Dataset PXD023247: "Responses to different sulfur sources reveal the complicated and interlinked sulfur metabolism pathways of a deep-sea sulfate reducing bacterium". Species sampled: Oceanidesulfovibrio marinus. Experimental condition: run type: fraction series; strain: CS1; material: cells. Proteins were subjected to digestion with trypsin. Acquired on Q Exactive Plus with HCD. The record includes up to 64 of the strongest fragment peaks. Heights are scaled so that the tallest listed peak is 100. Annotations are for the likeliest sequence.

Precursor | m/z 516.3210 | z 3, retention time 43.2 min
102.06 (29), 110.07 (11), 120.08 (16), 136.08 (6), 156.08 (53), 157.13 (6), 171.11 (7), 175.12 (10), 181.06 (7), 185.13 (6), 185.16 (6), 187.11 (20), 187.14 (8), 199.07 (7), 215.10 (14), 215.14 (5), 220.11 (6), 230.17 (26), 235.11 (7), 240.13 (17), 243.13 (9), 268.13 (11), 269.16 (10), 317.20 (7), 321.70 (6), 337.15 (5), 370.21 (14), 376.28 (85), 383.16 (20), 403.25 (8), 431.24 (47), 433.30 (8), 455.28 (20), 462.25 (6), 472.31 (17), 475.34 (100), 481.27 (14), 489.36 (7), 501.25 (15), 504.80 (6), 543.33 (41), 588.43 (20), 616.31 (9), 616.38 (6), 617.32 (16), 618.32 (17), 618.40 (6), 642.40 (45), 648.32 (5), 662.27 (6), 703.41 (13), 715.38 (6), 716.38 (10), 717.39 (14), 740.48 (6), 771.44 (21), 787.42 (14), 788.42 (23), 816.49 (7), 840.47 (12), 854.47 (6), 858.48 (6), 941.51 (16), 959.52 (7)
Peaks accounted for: y_1+ +K(tmt) 376.28, y_2+ +V 475.34, y_3+ +L 588.43, b_3+ +(tmt)-LEA 543.33, b_4+ +V 642.40, b_5+ +E 771.44, b_6+ +S 858.48, b_7+ +T 959.52, b_6-H2O+ 840.47, b_7-H2O+ 941.51, E immonium 102.06, whole tag 230.17
Leading candidate: (tmt)-LEAVESTLVK(tmt)
How sure: almost certain
Runners-up: none
Modified residues: a TMT 6/10/11-plex tag on the N-terminus and a TMT 6/10/11-plex tag on K10
Chemical formula: C64[13C]8H125N13[15N]2O21
Calculated mass: 1545.9384 Da
Mass error: +1.8 ppm
Share of listed intensity explained: 40%
Bonds covered: 7 of 9
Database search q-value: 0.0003
Protein: DNA-binding protein (DQK91_06815, A0A6P1ZIL1)
Protein positions: 29-38
Termini: one end was not made by the enzyme
Residues whose order the peaks leave open: L1-A3